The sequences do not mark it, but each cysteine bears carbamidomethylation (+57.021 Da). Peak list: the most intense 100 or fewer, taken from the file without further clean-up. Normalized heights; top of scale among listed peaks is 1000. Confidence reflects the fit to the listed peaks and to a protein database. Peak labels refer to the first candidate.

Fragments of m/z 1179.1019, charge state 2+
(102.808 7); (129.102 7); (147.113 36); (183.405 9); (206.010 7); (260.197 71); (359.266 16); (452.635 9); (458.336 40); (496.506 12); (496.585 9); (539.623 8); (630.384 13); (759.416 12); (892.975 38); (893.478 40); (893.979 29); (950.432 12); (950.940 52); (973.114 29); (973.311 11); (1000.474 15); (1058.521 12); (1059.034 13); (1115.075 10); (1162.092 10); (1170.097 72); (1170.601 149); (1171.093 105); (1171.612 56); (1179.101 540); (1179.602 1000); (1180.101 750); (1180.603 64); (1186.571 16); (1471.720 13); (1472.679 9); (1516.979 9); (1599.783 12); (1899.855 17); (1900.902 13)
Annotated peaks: 147.113 is y(1)+ +K; 260.197 is y(2)+ +L; 359.266 is y(3)+ +V; 458.336 is y(4)+ +V; 630.384 is y(6)+ +GD; 759.416 is y(7)+ +E; 892.975 is y(17)++; 1186.571 is b(11)+; 1899.855 is b(18)+; 950.432 is b(18)++; 129.102 is y(1)-H2O+; 1170.097 is p-H2O++; 1170.601 is p-NH3++; 1179.101 is p++; 893.478 is y(17)++ iso1; 893.979 is y(17)++ iso2; 1171.093 is p-NH3++ iso1; 1179.602 is p++ iso1; 1180.101 is p++ iso2; 1180.603 is p++ iso3
Sequence: EISQDSLAARDGNIQEGDVVLK (good, 90%)
Mods: none
Theoretical neutral mass: 2356.1870 Da
Share of listed intensity explained: 90%
Backbone bonds with an ion: 8 of 21
Source protein: Tight junction protein 1 (TJP1, Q07157)
Neutral mass: 2356.189 Da

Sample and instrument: Organism: Homo sapiens. Sample details: method: Q Exactive, LC-MS/MS. Digestion protease: trypsin. Fragmentation type: HCD.